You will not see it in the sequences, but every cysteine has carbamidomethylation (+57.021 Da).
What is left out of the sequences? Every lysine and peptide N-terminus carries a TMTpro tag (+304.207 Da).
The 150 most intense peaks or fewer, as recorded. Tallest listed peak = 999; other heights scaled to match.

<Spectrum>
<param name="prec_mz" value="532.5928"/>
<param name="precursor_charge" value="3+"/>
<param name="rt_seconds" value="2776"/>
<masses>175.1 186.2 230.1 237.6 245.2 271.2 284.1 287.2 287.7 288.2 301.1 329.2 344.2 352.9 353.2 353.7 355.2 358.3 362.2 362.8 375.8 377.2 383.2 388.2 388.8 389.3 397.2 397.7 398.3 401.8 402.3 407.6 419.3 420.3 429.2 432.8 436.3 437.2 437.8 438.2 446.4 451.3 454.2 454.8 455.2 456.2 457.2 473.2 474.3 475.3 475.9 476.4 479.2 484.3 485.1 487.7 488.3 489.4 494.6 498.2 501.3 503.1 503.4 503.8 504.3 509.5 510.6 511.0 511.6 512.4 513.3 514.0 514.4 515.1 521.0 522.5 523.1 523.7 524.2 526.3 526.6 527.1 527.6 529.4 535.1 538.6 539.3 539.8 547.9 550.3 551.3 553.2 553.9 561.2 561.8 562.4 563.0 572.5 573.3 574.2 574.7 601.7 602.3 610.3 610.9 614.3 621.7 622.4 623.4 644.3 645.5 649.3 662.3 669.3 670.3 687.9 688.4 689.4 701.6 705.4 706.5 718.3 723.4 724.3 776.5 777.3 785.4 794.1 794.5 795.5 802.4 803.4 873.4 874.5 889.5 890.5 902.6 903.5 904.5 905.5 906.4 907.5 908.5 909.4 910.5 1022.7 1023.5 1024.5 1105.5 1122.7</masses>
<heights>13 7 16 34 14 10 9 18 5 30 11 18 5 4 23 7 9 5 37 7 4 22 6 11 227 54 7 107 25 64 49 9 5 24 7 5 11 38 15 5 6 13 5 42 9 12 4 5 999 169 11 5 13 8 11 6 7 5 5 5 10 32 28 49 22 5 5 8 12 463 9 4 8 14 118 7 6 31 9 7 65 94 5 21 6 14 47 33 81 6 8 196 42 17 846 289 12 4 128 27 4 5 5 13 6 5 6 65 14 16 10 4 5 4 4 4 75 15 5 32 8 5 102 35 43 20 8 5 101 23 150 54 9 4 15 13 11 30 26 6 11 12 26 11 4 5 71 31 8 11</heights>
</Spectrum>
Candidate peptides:
1. MDATANDVPSDR: 0.99
Mods: only the fixed ones
Molecular formula: C58[13C]7H107N17[15N]2O25S
Theoretical neutral mass: 1594.7582 Da
Intensity explained: 64%
Bond coverage: 7 of 11
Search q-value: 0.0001
Species: Homo sapiens
Observed mass: 1594.757 Da
Peak labels: y4 = 474.3; b8++ = 561.8; b7++ = 512.4; b8-H2O++ or b8-NH3++ = 553.2; y4 13C = 475.3; y7 = 802.4; y5 = 573.3; b5++ = 397.7; b4 = 723.4; b5 = 794.5; y6 = 688.4; b7 = 1023.5; b3 = 622.4; y7++ = 401.8; y7 13C = 803.4; b5-H2O = 776.5; b6++ = 454.8; y8++ = 437.2; b4 13C = 724.3; y4++ = 237.6; b4-H2O = 705.4; b7 13C = 1024.5; y5 13C = 574.2; b6 = 908.5; b5 13C = 795.5; y3 = 377.2; b5-H2O 13C = 777.3; y6 13C = 689.4; b3 13C = 623.4; b6 13C = 909.4; b4-H2O 13C = 706.5

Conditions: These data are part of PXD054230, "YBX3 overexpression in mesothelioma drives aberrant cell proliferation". Organism of origin: Homo sapiens. Protease used: trypsin. Acquisition: CID on Orbitrap Fusion Lumos. Fragment tolerance: 0.5 m/z.